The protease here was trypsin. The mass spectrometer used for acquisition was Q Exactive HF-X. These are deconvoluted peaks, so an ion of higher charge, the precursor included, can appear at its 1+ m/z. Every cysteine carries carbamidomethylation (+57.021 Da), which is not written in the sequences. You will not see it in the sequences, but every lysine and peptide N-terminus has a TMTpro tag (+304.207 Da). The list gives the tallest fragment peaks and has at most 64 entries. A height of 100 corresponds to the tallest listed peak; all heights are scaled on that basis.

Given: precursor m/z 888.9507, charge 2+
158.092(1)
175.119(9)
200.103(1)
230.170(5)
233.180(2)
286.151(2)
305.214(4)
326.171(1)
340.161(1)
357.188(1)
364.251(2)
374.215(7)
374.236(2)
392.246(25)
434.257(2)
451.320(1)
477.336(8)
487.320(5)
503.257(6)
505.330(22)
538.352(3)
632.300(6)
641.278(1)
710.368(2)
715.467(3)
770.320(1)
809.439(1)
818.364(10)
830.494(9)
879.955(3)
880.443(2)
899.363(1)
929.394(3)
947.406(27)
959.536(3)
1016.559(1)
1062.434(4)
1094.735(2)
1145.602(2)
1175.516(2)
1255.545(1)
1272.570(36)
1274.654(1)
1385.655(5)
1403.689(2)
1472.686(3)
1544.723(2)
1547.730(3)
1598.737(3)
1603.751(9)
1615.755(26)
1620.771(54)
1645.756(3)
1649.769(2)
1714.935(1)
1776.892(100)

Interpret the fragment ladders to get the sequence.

Since the precursor at m/z 888.9507 has charge 2+, its neutral mass is 1775.887 Da.

y series from the C-terminal end, starting value H2O + H+ (19.018):
y1 175.119: +156.101 = R
y3 374.215: +199.096 = a mass that would fit A + Q
y4 503.257: +129.042 = E
y5 632.300: +129.043 = E
y? 818.364: +186.064 = a mass that would fit W, or A + D, or E + G
y? 947.406: +129.042 = E
y? 1062.434: +115.028 = D
y? 1175.516: +113.082 = L/I
y? 1272.570: +97.054 = P
y? 1385.655: +113.085 = L/I
Remaining mass between the last y ion and MH+: 391.24 = S with the terminal +304.21

b series, N-terminal end first, starting from the mass of a proton (1.007):
b1 392.246: +391.239 = S with the terminal +304.21
b2 505.330: +113.084 = L/I
b4 715.467: +210.137 = a mass that would fit L/I + P
b5 830.494: +115.027 = D
b6 959.536: +129.042 = E
b7 1016.559: +57.023 = G
b8 1145.602: +129.043 = E
b9 1274.654: +129.052 = E
b10 1403.689: +129.035 = E
From the last b ion to the whole peptide (MH+, less water): 355.19 = a gap of unknown composition

Combined: SLPLDEGEEE{199.096}R. These steps give only the mass of each gap. Each L may be isoleucine.

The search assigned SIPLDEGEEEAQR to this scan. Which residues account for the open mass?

Gap 199.096 -> AQ (199.096)
Calculated mass 1775.886 Da; observed 1775.887 Da.

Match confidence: confident
Marked peaks:
158.092  y1-NH3
175.119  y1
200.103  AQ internal
286.151  y2-NH3
305.214  intact tag
326.171  PLD internal
357.188  y3-NH3
364.251  a1
374.215  y3
392.246  b1
477.336  a2
487.320  b2-H2O
503.257  y4
505.330  b2
632.300  y5
641.278  PLDEGE internal
715.467  b4
818.364  y7
830.494  b5
880.443  p-NH3++
929.394  y8-H2O
947.406  y8
959.536  b6
1016.559  b7
1062.434  y9
1145.602  b8
1175.516  y10
1255.545  y11-NH3
1272.570  y11
1274.654  b9
1385.655  y12
1403.689  b10
1776.892  p